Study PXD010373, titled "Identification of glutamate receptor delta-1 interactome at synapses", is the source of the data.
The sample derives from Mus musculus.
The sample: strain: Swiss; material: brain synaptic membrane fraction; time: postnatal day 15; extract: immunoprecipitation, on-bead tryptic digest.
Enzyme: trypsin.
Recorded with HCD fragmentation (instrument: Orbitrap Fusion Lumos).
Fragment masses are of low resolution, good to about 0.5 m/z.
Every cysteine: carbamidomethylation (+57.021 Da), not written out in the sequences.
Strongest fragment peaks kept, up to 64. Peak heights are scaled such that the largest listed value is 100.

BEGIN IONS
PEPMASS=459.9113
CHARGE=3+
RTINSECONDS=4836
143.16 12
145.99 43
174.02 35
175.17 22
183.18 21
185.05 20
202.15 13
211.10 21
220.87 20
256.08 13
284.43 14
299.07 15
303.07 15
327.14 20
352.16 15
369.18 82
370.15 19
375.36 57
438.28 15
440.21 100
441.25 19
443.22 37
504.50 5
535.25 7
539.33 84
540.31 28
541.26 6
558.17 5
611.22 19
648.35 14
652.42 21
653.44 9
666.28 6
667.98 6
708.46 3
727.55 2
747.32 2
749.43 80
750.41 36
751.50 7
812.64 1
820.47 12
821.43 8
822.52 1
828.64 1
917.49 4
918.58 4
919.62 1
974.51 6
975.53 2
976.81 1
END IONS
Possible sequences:
- [Acetyl]-METGPAPLVAPPR (99%)
Calculated mass: 1376.7122 Da
Explained intensity: 78%
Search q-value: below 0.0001
Measured neutral mass: 1376.712 Da
Stretches of unproven order: P11-R13
Explained peaks: 145.99 = a1; 174.02 = b1; 185.05 = y3²⁺; 220.87 = y4²⁺; 303.07 = b2; 327.14 = y6²⁺; 352.16 = y3-NH3; 369.18 = y3; 370.15 = y3 M+1; 375.36 = y7²⁺; 440.21 = y4; 441.25 = y4 M+1; 443.22 = b4-H2O; 539.33 = y5; 540.31 = y5 M+1; 558.17 = b5; 611.22 = b6-H2O; 652.42 = y6; 653.44 = y6 M+1; 749.43 = y7; 750.41 = y7 M+1; 820.47 = y8; 917.49 = y9; 974.51 = y10; 975.53 = y10 M+1